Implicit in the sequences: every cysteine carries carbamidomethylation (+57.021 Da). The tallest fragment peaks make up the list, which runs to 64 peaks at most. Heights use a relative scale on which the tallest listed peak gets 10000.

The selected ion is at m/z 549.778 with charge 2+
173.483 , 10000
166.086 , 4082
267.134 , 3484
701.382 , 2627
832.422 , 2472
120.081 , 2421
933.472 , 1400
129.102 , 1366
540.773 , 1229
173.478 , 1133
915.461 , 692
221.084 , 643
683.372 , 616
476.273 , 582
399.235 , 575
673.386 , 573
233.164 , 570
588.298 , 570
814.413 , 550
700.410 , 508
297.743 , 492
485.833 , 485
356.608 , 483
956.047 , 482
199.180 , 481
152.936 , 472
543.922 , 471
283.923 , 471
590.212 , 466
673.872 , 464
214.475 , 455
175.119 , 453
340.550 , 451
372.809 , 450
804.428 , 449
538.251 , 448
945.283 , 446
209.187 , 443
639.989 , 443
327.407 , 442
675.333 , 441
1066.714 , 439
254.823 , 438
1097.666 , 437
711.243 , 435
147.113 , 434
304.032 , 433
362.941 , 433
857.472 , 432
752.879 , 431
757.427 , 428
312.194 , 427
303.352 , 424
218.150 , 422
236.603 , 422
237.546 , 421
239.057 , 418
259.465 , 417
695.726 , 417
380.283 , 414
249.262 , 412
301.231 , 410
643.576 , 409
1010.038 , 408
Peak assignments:
166.086  y1
267.134  y2
701.382  b7
832.422  b8
120.081  imm F
933.472  b9
540.773  prec-18(2+)
915.461  b9-18
683.372  b7-18
673.386  a7
588.298  b6
814.413  b8-18
804.428  a8
312.194  b3-17
Suggested sequence: KLSDGSLMTF (moderate)
Measured neutral mass: 1097.541 Da

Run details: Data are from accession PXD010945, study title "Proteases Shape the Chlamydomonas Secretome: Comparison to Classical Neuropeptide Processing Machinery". The sample under study is from Chlamydomonas reinhardtii. The sample: material: soluble secretome of mating gametes; extract: SDS-PAGE gel slice, tryptic digest. The digesting enzyme was trypsin. MS/MS on Orbitrap Fusion, fragmentation by HCD.